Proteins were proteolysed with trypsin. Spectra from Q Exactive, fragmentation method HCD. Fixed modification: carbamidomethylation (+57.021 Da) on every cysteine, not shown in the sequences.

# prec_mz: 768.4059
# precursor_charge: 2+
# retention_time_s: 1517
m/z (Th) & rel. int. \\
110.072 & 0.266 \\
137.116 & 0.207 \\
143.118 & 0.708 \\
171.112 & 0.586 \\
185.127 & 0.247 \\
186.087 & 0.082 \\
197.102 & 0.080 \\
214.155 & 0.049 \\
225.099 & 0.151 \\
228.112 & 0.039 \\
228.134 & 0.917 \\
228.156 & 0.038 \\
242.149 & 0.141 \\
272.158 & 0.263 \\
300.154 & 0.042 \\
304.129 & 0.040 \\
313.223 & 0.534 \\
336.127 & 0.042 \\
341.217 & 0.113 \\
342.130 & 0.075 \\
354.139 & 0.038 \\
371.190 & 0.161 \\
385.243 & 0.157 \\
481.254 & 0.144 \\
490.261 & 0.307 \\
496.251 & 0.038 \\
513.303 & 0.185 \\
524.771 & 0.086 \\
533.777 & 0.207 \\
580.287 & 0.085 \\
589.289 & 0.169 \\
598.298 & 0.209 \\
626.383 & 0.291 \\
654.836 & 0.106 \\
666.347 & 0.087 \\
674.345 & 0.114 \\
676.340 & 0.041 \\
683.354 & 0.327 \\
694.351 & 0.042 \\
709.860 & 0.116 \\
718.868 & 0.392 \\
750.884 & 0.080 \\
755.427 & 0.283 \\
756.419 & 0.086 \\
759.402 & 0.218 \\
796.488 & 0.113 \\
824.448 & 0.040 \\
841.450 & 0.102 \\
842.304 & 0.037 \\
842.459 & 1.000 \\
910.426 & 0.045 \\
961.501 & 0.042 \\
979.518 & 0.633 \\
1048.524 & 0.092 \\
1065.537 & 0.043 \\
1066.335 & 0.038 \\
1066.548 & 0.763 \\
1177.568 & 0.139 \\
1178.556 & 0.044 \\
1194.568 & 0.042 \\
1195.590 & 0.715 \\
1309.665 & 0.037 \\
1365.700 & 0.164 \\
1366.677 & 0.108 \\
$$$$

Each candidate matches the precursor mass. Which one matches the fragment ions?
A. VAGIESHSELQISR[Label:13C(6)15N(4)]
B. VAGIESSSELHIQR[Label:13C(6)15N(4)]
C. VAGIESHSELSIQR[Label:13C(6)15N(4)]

Option A. The matched b and y ions number 23 for A, 15 for B and 21 for C.

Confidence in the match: firm, 99%
Explained peaks:
185.127,y1
272.158,y2
385.243,y3
513.303,y4
626.383,y5
755.427,y6
842.459,y7
979.518,y8
490.261,y8^2
1066.548,y9
533.777,y9^2
1195.590,y10
598.298,y10^2
654.836,y11^2
1365.700,y12
683.354,y12^2
718.868,y13^2
171.112,b2
228.134,b3
341.217,b4
694.351,b7
910.426,b9
676.340,b13^2
824.448,y7-18
961.501,y8-18
481.254,y8-18^2
1048.524,y9-18
524.771,y9-18^2
1177.568,y10-18
1178.556,y10-17
589.289,y10-18^2
674.345,y12-18^2
709.860,y13-18^2
143.118,a2
313.223,a4
759.402,precursor-18^2
197.102,SH-28 internal
214.155,LQ-28 internal
225.099,SH internal
242.149,LQ internal
300.154,GIE internal
336.127,ESH-18 internal
354.139,ESH internal
371.190,ELQ internal
110.072,imm. H